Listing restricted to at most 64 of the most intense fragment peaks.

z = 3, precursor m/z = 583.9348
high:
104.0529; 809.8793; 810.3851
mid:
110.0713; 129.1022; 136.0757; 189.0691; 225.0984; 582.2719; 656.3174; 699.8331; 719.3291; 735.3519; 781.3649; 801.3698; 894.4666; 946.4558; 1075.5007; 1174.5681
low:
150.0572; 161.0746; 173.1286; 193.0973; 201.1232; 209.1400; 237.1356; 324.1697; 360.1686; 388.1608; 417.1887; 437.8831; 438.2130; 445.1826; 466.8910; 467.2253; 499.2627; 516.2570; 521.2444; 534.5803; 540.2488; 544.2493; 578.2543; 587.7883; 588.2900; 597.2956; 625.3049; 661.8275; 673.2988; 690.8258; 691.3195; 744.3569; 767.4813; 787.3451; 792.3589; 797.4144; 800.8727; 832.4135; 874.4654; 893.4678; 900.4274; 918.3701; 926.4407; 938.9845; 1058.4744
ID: MGYSHVENLHRFEM
Confidence in the match: high, 99%
Runners-up: -
Mods: none | Elemental formula: C76H112N22O22S2 | Monoisotopic mass: 1748.7763 Da | Precursor error: +3.6 ppm | Share of listed intensity explained: 78% | Bonds covered: 11 of 13 | Neutral mass: 1748.783 Da | Stretches of unproven order: R11-E13
Marked peaks: y1 at 150.0572 | y4 at 582.2719 | y5 at 719.3291 | y5^2+ at 360.1686 | y6 at 832.4135 | y7 at 946.4558 | y8 at 1075.5007 | y9 at 1174.5681 | y9^2+ at 587.7883 | y10^2+ at 656.3174 | y11^2+ at 699.8331 | y11^3+ at 466.8910 | y12^2+ at 781.3649 | y12^3+ at 521.2444 | y13^2+ at 809.8793 | y13^3+ at 540.2488 | b2 at 189.0691 | b8 at 918.3701 | b13^2+ at 800.8727 | y8-17 at 1058.4744 | y11-18^2+ at 690.8258 | y11-17^2+ at 691.3195 | y13-17^2+ at 801.3698 | b13-17^2+ at 792.3589 | a2 at 161.0746 | precursor-17^3+ at 578.2543 | int(HV-28) at 209.1400 | int(SH) at 225.0984 | int(HV) at 237.1356 | int(SHV) at 324.1697 | int(YSH) at 388.1608 | int(GYSH) at 445.1826 | imm(M) at 104.0529 | imm(H) at 110.0713 | imm(Y) at 136.0757 | y11^3+ M+1 at 467.2253 | y9^2+ M+1 at 588.2900 | y13^2+ M+1 at 810.3851

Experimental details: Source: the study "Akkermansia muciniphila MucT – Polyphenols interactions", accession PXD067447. Source species: Akkermansia muciniphila ATCC BAA-835. Sample conditions: strain: MucT (ATCC BAA-835); material: cells; medium: basal medium; treatment: vehicle control; time: 21 h. The proteins had been digested by trypsin. Spectra were acquired by HCD fragmentation; the instrument was Orbitrap Exploris 480.